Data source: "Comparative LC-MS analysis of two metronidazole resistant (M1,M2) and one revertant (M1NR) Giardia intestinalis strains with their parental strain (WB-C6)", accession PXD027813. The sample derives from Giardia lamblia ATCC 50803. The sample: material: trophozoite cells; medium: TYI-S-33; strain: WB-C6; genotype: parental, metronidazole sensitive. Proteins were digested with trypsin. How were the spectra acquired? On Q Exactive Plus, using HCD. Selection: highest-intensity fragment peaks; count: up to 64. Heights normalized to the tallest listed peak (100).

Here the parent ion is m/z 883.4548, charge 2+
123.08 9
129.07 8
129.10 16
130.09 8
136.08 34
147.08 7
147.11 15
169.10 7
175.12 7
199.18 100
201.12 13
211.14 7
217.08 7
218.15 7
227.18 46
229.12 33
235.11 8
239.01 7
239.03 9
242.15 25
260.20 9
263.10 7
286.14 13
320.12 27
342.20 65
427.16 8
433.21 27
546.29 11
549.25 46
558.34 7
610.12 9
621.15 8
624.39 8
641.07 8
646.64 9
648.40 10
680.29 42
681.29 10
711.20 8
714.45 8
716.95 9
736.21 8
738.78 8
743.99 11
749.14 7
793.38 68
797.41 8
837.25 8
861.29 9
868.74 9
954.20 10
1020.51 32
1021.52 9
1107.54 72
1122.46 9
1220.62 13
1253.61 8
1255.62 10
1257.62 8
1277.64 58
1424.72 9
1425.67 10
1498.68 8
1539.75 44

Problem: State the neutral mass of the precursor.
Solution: 1764.895 Da, i.e. (m/z − 1.00728) × 2.

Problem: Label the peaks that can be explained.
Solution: 147.11 = y1 +K; 218.15 = y2 +A; 549.25 = y5 +SDE; 680.29 = y6 +M; 793.38 = y7 +L; 1020.51 = y9 +NI; 1107.54 = y10 +S; 1220.62 = y11 +L; 1277.64 = y12 +G; 1424.72 = y13 +F; 1539.75 = y14 +D; 227.18 = b2 +LI; 342.20 = b3 +D; 546.29 = b5 +FG; 129.10 = y1-H2O; 130.09 = y1-NH3; 201.12 = y2-NH3; 199.18 = a2; 229.12 = int. ID; 235.11 = int. DF-CO; 263.10 = int. DF; 320.12 = int. DFG; 433.21 = int. IDFG

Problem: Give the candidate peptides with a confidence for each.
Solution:
* LIDFGLSNILMSDEAK [99%]